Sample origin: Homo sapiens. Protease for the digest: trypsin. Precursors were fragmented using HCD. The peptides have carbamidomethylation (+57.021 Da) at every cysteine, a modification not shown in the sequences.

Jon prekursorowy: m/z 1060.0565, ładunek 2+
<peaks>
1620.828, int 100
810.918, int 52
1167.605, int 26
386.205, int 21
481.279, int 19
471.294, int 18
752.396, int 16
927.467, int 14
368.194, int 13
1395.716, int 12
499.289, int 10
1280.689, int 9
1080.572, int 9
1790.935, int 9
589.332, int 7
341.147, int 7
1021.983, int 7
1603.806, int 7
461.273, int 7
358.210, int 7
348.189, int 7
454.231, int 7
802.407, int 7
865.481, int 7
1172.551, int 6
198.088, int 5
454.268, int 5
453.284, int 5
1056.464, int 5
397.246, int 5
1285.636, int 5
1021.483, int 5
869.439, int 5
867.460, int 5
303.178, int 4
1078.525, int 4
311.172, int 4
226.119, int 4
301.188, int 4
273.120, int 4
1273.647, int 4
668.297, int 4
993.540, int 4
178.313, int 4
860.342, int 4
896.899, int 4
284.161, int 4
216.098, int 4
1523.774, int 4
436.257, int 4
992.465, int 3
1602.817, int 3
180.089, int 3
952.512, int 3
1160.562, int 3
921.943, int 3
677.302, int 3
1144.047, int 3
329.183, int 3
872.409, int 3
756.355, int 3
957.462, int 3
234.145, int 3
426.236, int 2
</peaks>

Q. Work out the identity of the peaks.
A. 234.145: y2+ | 348.189: y3+ | 461.273: y4+ | 589.332: y5+ | 752.396: y6+ | 865.481: y7+ | 993.540: y8+ | 1080.572: y9+ | 1167.605: y10+ | 1280.689: y11+ | 1395.716: y12+ | 1523.774: y13+ | 1620.828: y14+ | 810.918: y14++ | 867.460: y15++ | 1790.935: y16+ | 216.098: b3+ | 329.183: b4+ | 386.205: b5+ | 499.289: b6+ | 952.512: b10+ | 1602.817: y14-H2O+ | 1603.806: y14-NH3+ | 802.407: y14-NH3++ | 198.088: b3-H2O+ | 311.172: b4-H2O+ | 368.194: b5-H2O+ | 481.279: b6-H2O+ | 301.188: a4+ | 358.210: a5+ | 471.294: a6+ | 226.119: internal PQ | 341.147: internal PQN[Deamidated] | 454.231: internal LPQN[Deamidated]

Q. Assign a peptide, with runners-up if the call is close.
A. GSAIGLPQN[Deamidated]ISSQIYQLNSK, 0.98

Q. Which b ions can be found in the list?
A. b3, b4, b5, b6 and b10.